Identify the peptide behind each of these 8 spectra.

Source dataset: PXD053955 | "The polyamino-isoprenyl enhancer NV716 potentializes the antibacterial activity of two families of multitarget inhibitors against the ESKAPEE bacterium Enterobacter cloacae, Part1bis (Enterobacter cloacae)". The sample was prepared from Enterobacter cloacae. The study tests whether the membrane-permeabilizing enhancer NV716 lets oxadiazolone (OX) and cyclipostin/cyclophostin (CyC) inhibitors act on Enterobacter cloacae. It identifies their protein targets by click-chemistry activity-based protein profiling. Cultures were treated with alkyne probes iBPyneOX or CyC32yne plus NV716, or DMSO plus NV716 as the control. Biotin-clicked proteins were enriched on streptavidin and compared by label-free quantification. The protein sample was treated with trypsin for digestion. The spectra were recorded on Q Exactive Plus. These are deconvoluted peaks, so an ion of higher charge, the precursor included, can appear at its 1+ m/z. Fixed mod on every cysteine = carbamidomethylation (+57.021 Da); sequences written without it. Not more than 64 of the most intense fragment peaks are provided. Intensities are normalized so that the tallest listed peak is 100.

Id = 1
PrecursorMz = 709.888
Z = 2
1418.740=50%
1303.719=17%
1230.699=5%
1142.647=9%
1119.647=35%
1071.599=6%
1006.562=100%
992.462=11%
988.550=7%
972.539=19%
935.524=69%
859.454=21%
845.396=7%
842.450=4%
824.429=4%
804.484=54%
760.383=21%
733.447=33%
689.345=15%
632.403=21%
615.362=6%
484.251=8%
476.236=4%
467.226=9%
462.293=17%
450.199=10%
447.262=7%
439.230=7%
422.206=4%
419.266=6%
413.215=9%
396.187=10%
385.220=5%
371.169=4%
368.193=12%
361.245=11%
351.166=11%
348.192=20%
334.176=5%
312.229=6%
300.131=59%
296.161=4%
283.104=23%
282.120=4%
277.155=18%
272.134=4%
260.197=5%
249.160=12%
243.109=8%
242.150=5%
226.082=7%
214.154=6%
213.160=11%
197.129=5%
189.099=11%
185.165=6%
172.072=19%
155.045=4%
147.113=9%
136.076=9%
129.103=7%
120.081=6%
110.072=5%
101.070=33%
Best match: GNQLAMATGLTTLK [99%]
Explained intensity: 60%
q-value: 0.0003
Annotation:
  147.113 y1
  260.197 y2
  361.245 y3
  462.293 y4
  632.403 y6
  733.447 y7
  804.484 y8
  935.524 y9
  1006.562 y10
  1119.647 y11
  172.072 b2
  300.131 b3
  413.215 b4
  484.251 b5
  129.103 y1-H2O
  988.550 y10-H2O
  155.045 b2-NH3
  282.120 b3-H2O
  283.104 b3-NH3
  396.187 b4-NH3
  467.226 b5-NH3
  272.134 a3
  385.220 a4
  214.154 internal QL-CO
  242.150 internal QL
  243.109 internal NQ
  101.070 imm(Q)

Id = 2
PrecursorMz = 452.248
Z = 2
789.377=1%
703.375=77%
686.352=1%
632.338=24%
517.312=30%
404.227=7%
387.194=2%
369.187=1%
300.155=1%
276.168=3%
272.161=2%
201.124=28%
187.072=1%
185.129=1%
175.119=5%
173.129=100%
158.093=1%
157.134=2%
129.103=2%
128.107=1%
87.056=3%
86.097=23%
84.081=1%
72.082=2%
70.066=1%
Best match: SLADIQTR [99%]
Explained intensity: 95%
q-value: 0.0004
Annotation:
  175.119 y1
  276.168 y2
  404.227 y3
  517.312 y4
  632.338 y5
  703.375 y6
  201.124 b2
  272.161 b3
  158.093 y1-NH3
  686.352 y6-NH3
  173.129 a2
  157.134 internal LA-CO
  185.129 internal LA
  187.072 internal AD
  300.155 internal LAD
  86.097 imm(L/I)

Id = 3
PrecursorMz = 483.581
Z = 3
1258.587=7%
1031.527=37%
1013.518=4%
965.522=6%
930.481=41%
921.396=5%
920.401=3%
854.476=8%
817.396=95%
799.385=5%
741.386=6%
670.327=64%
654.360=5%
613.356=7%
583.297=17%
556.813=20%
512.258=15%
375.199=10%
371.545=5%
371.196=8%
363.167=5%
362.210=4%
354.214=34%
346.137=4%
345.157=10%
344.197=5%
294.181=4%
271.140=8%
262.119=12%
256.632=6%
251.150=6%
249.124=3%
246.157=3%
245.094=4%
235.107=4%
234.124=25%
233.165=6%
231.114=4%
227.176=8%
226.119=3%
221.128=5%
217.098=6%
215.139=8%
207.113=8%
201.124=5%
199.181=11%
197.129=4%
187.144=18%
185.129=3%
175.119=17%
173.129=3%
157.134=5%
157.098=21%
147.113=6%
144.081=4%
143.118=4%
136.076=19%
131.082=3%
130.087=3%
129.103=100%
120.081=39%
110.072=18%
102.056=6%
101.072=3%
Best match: GVNFTLFSAHAER [99%]
Explained intensity: 74%
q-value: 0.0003
Annotation:
  175.119 y1
  375.199 y3
  512.258 y4
  256.632 y4 2+
  583.297 y5
  670.327 y6
  817.396 y7
  930.481 y8
  1031.527 y9
  157.098 b2
  271.140 b3
  799.385 y7-H2O
  1013.518 y9-H2O
  129.103 a2
  187.144 internal TL-CO
  197.129 internal TL-H2O
  207.113 internal FS-CO
  215.139 internal TL
  217.098 internal FS-H2O
  221.128 internal FT-CO
  231.114 internal FT-H2O
  234.124 internal NF-CO
  235.107 internal FS
  249.124 internal FT
  262.119 internal NF
  344.197 internal FTL-H2O
  345.157 internal NFT-H2O
  362.210 internal FTL
  363.167 internal NFT
  102.056 imm(E)
  110.072 imm(H)
  120.081 imm(F)

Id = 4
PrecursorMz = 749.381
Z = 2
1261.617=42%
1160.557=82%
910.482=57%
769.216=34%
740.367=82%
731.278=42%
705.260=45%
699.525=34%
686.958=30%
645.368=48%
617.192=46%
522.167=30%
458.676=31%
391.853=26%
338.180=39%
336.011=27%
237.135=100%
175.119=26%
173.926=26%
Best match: VHTSYHQAVAATGR [90%]
Explained intensity: 47%
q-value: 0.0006
Annotation:
  175.119 y1
  645.368 y7
  910.482 y9
  1261.617 y12
  237.135 b2
  338.180 b3
  740.367 p-H2O 2+

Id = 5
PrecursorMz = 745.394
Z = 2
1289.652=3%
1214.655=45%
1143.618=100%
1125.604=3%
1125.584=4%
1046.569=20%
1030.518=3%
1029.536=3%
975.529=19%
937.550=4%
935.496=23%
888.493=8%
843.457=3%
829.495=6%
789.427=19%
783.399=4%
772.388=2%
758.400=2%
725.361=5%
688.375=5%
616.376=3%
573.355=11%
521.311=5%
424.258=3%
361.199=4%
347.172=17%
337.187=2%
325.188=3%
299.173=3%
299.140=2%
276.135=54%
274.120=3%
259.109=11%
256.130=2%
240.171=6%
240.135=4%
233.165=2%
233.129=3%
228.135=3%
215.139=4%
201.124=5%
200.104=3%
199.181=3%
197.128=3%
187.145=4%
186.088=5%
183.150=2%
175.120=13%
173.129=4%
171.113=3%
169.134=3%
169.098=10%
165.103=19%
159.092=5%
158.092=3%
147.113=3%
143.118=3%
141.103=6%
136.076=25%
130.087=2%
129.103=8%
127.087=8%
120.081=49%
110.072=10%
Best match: FQAPASVTDLVWR [99%]
Explained intensity: 68%
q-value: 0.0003
Annotation:
  175.120 y1
  361.199 y2
  573.355 y4
  688.375 y5
  789.427 y6
  888.493 y7
  975.529 y8
  1046.569 y9
  1143.618 y10
  1214.655 y11
  276.135 b2
  347.172 b3
  1030.518 b10
  158.092 y1-NH3
  1029.536 y9-NH3
  1125.604 y10-H2O
  259.109 b2-NH3
  141.103 internal AP-CO
  169.098 internal AP
  173.129 internal VT-CO
  200.104 internal QA
  201.124 internal VT
  240.135 internal APA
  256.130 internal PAS
  120.081 imm(F)
  159.092 imm(W)

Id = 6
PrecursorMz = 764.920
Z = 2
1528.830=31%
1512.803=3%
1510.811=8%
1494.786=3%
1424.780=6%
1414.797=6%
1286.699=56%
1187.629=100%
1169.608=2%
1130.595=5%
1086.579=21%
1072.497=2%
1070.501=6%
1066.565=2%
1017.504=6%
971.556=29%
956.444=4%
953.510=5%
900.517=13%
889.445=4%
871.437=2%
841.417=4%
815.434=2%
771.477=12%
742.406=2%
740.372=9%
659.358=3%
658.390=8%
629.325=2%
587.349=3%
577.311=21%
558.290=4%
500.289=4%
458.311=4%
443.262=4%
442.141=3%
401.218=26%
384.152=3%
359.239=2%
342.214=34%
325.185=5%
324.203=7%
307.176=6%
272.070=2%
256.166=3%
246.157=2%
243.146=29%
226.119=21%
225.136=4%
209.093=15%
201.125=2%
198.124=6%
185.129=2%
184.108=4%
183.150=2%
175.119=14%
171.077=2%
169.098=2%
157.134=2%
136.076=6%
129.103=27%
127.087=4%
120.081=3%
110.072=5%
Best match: NKVTDAEIAEVLAR [99%]
Explained intensity: 65%
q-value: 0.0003
Protein: Chaperone protein ClpB (clpB, A0A7H8UE04)
Protein's organism: Enterobacter cloacae
Annotation:
  175.119 y1
  246.157 y2
  359.239 y3
  458.311 y4
  587.349 y5
  658.390 y6
  771.477 y7
  900.517 y8
  971.556 y9
  1086.579 y10
  1187.629 y11
  1286.699 y12
  1414.797 y13
  243.146 b2
  342.214 b3
  443.262 b4
  558.290 b5
  629.325 b6
  225.136 b2-H2O
  226.119 b2-NH3
  324.203 b3-H2O
  325.185 b3-NH3
  1528.830 p
  157.134 internal IA-CO
  185.129 internal IA
  201.125 internal VT

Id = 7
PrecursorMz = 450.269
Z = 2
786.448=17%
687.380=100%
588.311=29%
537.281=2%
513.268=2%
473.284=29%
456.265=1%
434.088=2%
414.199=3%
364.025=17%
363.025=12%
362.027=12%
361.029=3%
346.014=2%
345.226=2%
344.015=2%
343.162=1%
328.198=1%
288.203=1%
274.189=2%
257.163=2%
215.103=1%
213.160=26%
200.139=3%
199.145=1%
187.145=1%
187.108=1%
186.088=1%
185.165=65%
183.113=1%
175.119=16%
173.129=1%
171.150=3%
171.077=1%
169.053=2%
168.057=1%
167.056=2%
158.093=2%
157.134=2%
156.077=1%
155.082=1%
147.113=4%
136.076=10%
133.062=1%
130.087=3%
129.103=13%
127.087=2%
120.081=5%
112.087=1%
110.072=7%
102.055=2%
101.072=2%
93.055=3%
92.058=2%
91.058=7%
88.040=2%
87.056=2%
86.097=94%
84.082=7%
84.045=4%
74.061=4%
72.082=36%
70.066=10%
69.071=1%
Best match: IVVDQAVR [99%]
Explained intensity: 74%
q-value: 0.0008
Protein: Chromosome partition protein MukF (mukF, A0A6S5JVX3)
Protein's organism: Enterobacter cloacae
Annotation:
  175.119 y1
  274.189 y2
  345.226 y3
  473.284 y4
  588.311 y5
  687.380 y6
  786.448 y7
  213.160 b2
  158.093 y1-NH3
  257.163 y2-NH3
  328.198 y3-NH3
  185.165 a2
  171.150 internal VV-CO
  187.108 internal VD-CO
  199.145 internal VV
  215.103 internal VD
  343.162 internal VDQ
  414.199 internal VDQA
  72.082 imm(V)
  84.045 imm(Q-NH3)
  86.097 imm(L/I)
  88.040 imm(D)
  101.072 imm(Q)
  112.087 imm(R-NH3)

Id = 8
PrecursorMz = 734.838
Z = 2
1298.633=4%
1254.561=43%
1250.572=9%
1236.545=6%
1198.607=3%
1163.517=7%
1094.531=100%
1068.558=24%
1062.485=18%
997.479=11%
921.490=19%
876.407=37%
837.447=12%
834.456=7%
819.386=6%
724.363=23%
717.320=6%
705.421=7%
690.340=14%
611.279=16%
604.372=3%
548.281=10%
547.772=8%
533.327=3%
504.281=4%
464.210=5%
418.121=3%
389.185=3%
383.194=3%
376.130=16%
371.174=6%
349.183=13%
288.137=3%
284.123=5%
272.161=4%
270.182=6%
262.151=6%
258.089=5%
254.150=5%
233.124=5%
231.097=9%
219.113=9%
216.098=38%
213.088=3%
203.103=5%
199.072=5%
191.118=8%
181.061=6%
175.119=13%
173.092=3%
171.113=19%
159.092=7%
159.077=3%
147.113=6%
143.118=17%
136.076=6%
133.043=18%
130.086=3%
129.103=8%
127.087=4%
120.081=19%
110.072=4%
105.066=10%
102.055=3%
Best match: FASTWGEGEIESR [99%]
Explained intensity: 22%
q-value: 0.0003
Protein: UDP-N-acetylmuramoyl-L-alanyl-D-glutamate--2,6-diaminopimelate ligase (murE, A0A7H8U8Z5)
Protein's organism: Enterobacter cloacae
Annotation:
  175.119 y1
  262.151 y2
  504.281 y4
  690.340 y6
  819.386 y7
  876.407 y8
  1062.485 y9
  1250.572 y11
  219.113 b2
  288.137 b3-H2O
  389.185 b4-H2O
  191.118 a2
  102.055 imm(E)
  120.081 imm(F)
  159.092 imm(W)